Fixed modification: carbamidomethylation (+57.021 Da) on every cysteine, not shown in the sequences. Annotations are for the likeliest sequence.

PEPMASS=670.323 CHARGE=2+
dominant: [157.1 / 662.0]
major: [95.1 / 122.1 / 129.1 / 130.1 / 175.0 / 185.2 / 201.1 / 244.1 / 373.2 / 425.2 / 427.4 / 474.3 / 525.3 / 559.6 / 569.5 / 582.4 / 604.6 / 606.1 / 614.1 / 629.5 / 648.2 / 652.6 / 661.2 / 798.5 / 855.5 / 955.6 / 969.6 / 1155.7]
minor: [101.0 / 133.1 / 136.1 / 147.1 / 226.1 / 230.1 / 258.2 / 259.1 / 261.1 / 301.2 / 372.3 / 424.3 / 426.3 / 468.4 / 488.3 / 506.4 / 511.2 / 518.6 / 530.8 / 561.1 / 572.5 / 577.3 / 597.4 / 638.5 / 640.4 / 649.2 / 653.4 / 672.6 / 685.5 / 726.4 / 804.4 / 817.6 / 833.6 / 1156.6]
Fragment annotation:
| m/z | ion |
|---|---|
| 147.1 | y1 |
| 525.3 | y5 |
| 955.6 | y9 |
| 1155.7 | y11 |
| 614.1 | y12++ |
| 185.2 | b2 |
| 129.1 | y1-H2O |
| 468.4 | b5-H2O |
| 597.4 | b6-H2O |
| 726.4 | b7-H2O |
| 157.1 | a2 |
| 661.2 | parent-H2O++ |
| 1156.6 | y11 isotope |
Candidate peptides: {"IAAETEEAFSGSK": "98%"}
Molecular formula: C57H90N14O23 | Calculated mass: 1338.6303 Da | Backbone bonds with an ion: 5 of 12 | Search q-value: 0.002 | Protein match: Uncharacterized protein (TGME49_211460, A0A125YMI0) | Protein's organism: Toxoplasma gondii | Order taken from the database: A3-E4, T5-A8, F9-S12

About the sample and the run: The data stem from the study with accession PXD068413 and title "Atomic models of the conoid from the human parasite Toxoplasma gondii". Source organism: Toxoplasma gondii. Protein digestion was performed with trypsin. Mass spectrometer: Orbitrap Eclipse. The fragment scans are low resolution (about ±0.5 m/z).